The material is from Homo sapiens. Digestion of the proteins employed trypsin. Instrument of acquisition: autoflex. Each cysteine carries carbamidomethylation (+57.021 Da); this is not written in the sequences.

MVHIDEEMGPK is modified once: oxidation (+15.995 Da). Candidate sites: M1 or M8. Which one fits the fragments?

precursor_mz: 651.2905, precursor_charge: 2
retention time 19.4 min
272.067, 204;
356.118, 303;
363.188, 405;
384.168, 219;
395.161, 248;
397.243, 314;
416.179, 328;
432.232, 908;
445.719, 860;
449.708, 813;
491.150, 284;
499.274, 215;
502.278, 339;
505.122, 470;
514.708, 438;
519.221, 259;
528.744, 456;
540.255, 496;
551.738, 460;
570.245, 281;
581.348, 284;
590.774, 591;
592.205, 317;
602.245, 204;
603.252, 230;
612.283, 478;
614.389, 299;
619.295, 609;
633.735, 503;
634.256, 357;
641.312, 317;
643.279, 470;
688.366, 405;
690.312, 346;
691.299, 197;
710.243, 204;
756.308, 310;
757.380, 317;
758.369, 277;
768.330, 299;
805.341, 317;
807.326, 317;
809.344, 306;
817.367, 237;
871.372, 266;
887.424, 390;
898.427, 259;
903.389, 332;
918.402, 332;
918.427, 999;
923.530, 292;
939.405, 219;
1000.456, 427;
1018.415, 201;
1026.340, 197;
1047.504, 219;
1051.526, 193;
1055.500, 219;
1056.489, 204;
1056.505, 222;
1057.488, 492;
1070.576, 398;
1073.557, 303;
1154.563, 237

Fits M1, not M8: y(4) at 432.232, b(5) at 612.283 and y(8) at 918.427. The peptide is M(ox)VHIDEEMGPK, with the modification on M1.

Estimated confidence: 99%
Assignments: 918.427 -> y(8), 432.232 -> y(4), 612.283 -> b(5), 690.312 -> y(6), 805.341 -> y(7), 1154.563 -> y(10), 1056.505 -> y(9) isotope, 384.168 -> b(3), 1055.500 -> y(9)